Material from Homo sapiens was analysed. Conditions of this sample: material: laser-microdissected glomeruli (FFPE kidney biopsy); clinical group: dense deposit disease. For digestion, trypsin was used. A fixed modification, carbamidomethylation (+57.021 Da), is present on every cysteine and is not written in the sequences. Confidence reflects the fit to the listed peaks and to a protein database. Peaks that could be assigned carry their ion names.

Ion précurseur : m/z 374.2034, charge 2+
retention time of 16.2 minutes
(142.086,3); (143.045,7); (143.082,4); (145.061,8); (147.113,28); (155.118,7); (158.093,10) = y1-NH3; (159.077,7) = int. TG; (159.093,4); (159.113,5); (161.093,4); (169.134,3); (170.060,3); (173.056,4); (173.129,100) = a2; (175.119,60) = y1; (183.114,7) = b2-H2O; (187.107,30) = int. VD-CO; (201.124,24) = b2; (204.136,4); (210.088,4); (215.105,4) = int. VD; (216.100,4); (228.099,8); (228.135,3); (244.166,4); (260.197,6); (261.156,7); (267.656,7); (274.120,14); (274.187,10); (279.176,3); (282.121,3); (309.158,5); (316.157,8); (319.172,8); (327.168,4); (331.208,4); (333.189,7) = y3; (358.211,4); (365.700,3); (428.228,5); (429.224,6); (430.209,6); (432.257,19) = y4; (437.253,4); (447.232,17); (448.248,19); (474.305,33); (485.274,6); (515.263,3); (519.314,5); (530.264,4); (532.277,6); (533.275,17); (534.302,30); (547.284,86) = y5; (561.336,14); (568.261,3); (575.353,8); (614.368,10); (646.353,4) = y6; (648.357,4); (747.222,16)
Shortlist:
1. TVDVTGR | 95%
Molecular formula: C30H54N10O12
Precursor mass error: -0.0 ppm
Intensity explained: 47%
Bonds covered: 5 of 6
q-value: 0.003
Protein's organism: Homo sapiens
Precursor neutral mass: 746.392 Da
Cleavage: one end was not made by the enzyme
Residues whose order the peaks leave open: T5-G6